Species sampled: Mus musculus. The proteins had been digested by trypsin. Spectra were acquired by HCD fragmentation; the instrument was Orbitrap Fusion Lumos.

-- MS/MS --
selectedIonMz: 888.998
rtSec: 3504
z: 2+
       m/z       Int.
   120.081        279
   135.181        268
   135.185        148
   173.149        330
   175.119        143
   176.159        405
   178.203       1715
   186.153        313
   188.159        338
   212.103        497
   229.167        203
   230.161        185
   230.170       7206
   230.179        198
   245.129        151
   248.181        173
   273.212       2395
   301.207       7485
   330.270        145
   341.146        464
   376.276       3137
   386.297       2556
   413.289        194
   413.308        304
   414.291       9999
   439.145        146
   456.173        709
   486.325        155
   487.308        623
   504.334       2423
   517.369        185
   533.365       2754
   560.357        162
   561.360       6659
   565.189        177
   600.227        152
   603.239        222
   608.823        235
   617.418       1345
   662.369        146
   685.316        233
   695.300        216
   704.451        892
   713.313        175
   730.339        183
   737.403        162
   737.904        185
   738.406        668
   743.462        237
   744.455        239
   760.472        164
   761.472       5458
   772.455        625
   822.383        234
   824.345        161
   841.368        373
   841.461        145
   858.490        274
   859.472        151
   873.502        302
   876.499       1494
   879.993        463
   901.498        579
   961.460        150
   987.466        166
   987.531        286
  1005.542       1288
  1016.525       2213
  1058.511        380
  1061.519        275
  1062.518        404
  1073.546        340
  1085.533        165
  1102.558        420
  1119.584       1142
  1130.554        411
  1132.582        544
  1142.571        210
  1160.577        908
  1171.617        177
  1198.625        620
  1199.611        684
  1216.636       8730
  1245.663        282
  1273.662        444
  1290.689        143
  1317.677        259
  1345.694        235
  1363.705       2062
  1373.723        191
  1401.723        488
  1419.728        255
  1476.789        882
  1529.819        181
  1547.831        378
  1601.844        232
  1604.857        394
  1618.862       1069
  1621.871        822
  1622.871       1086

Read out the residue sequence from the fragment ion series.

The 2+ precursor at m/z 888.998 corresponds to a neutral mass of 1775.981 Da.

y-ion series, C-terminus onward, starting at 19.018 (water plus a proton):
y1 376.276: +357.258 = K(+229.16)
y2 504.334: +128.058 = Q
y3 617.418: +113.084 = L/I
y4 704.451: +87.033 = S
y5 761.472: +57.021 = G
y6 876.499: +115.027 = D
y7 1005.542: +129.043 = E
y8 1119.584: +114.042 = N
y9 1216.636: +97.052 = P
y10 1363.705: +147.069 = F
y11 1476.789: +113.084 = L/I
Interval from the last y ion to the full peptide (MH+): 300.20 = A with the terminal +229.16

b series (read from the N-terminus; start 1.007, a proton):
b1 301.207: +300.200 = A with the terminal +229.16
b2 414.291: +113.084 = L/I
b3 561.360: +147.069 = F
b5 772.455: +211.095 = a gap consistent with N + P
b6 901.498: +129.043 = E
b7 1016.525: +115.027 = D
b8 1073.546: +57.021 = G
b9 1160.577: +87.031 = S
b10 1273.662: +113.085 = L/I
b11 1401.723: +128.061 = Q
Final b -> MH+ less water: 357.26 = K(+229.16)

For the matched peptide, [TMT6plex]-ALFPNEDGSLQK[TMT6plex], the calculated mass is 1775.982 Da. The steps do not tell L from I, so the letters chosen there are not shown by the ladders.

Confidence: 0.99
Labelled peaks:
m/z 414.291: b(2)
m/z 1216.636: y(9)
m/z 301.207: b(1)
m/z 230.170: intact tag
m/z 561.360: b(3)
m/z 761.472: y(5)
m/z 376.276: y(1)
m/z 533.365: a(3)
m/z 386.297: a(2)
m/z 504.334: y(2)
m/z 273.212: a(1)
m/z 1016.525: b(7)
m/z 1363.705: y(10)
m/z 876.499: y(6)
m/z 617.418: y(3)
m/z 1005.542: y(7)
m/z 1119.584: y(8)
m/z 1160.577: b(9)
m/z 704.451: y(4)
m/z 1476.789: y(11)
m/z 456.173: int PNED
m/z 1199.611: y(9)-NH3
m/z 772.455: b(5)
m/z 487.308: y(2)-NH3
m/z 1198.625: y(9)-H2O
m/z 901.498: b(6)
m/z 1132.582: a(9)
m/z 212.103: int PN
m/z 1401.723: b(11)
m/z 341.146: int PNE
m/z 879.993: p-H2O(2+)
m/z 1273.662: b(10)
m/z 1102.558: y(8)-NH3
m/z 1073.546: b(8)
m/z 873.502: a(6)
m/z 987.531: y(7)-H2O
m/z 1245.663: a(10)
m/z 120.081: immonium F
m/z 858.490: y(6)-H2O
m/z 743.462: y(5)-H2O
m/z 1345.694: y(10)-H2O
m/z 608.823: y(9)(2+)
m/z 1142.571: b(9)-H2O
m/z 1373.723: a(11)
m/z 486.325: y(2)-H2O
m/z 600.227: int PNEDGS
m/z 245.129: int FP
m/z 859.472: y(6)-NH3